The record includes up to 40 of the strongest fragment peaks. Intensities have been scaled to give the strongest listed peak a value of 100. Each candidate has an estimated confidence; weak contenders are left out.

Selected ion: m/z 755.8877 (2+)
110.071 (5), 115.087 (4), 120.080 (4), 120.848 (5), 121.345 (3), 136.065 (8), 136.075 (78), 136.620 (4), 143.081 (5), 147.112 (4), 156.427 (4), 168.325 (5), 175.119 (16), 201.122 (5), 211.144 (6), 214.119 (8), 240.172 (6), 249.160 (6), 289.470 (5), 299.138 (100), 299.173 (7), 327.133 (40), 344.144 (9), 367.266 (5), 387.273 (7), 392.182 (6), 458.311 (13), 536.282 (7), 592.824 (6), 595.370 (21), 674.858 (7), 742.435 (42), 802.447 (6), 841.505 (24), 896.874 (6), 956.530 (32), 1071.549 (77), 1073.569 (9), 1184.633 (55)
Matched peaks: 175.119 -> y(1)+ +R, 387.273 -> y(3)+ +LV, 458.311 -> y(4)+ +A, 595.370 -> y(5)+ +H, 742.435 -> y(6)+ +F, 841.505 -> y(7)+ +V, 956.530 -> y(8)+ +D, 1071.549 -> y(9)+ +D, 536.282 -> y(9)++, 1184.633 -> y(10)+ +I, 592.824 -> y(10)++, 327.133 -> b(2)+ +YY, 299.138 -> a(2)+, 344.144 -> internal IDD, 392.182 -> internal YID, 110.071 -> imm. H, 120.080 -> imm. F, 136.075 -> imm. Y
First choice: YYIDDVFHALVR, 99%
Modifications: none | Chemical formula: C72H103N17O19 | Bond coverage: 9 of 11 | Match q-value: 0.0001 | Precursor neutral mass: 1509.761 Da

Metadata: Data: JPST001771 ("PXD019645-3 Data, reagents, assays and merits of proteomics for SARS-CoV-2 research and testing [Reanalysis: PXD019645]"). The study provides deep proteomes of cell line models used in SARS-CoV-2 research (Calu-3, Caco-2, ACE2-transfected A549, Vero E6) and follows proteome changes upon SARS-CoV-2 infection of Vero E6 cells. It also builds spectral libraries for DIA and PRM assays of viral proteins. Sample conditions: material: cells. Cleavage enzyme: trypsin. Measurements were performed with Orbitrap Fusion Lumos as the instrument.